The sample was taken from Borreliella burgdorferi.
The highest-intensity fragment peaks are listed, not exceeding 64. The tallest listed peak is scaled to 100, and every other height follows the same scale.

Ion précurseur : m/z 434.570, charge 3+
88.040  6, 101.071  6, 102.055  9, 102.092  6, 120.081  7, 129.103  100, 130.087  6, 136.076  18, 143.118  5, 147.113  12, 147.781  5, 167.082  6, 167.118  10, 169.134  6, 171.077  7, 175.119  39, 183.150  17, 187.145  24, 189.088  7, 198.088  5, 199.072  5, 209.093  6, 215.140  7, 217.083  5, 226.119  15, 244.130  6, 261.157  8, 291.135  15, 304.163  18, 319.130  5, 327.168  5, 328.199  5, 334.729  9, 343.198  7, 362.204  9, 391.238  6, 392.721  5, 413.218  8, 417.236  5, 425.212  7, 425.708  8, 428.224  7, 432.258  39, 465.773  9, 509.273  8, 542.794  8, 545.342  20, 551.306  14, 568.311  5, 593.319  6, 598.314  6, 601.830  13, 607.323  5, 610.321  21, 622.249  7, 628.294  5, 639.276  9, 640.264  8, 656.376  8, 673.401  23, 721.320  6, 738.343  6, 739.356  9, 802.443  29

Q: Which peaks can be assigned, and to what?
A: 175.119 y1; 432.258 y3; 802.443 y6; 304.163 y2; 102.055 immonium E; 465.773 y7^2+; 101.071 immonium Q; 392.721 y6-H2O^2+

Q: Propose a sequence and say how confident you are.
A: [+42.0106]-NTNKIEQKER 85% / [+42.0106]-NTNKEIQKER 5%
These differ by one swap of neighbours.

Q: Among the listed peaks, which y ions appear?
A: y1, y2, y3, y6 and y7.